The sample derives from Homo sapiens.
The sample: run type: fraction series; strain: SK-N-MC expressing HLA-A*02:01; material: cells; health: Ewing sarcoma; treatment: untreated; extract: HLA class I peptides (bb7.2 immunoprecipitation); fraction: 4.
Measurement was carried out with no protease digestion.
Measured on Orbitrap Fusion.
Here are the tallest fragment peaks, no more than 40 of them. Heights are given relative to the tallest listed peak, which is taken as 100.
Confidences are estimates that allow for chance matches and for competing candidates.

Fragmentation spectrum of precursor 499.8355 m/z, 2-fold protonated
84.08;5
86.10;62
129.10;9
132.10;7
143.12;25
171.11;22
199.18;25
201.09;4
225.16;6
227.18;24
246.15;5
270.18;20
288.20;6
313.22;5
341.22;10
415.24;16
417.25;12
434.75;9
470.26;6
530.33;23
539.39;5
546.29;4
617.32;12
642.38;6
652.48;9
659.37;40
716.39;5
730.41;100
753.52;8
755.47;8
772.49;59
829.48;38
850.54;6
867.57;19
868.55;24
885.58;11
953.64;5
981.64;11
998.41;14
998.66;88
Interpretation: ILLKALTNL
Confidence in the match: almost certain
Alternative assignments: none in contention
Modified residues: none
Explained intensity: 49%
Cleavages seen: 6 of 8
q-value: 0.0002
Taxon: Homo sapiens
Observed mass: 997.656 Da
Explained peaks: 132.10: y1, 246.15: y2, 772.49: y7, 885.58: y8, 227.18: b2, 539.39: b5, 652.48: b6, 753.52: b7, 867.57: b8, 642.38: y6-NH3, 755.47: y7-NH3, 868.55: y8-NH3, 850.54: b8-NH3, 199.18: a2, 998.66: precursor, 313.22: int. LKA, 84.08: immonium K-NH3, 86.10: immonium L/I
Looks chimeric with: GLVAEIERL [z=2] - 171.11: b2, 270.18: b3, 288.20: y2, 341.22: b4, 417.25: y3, 470.26: b5, 530.33: y4, 659.37: y5, 730.41: y6, 829.48: y7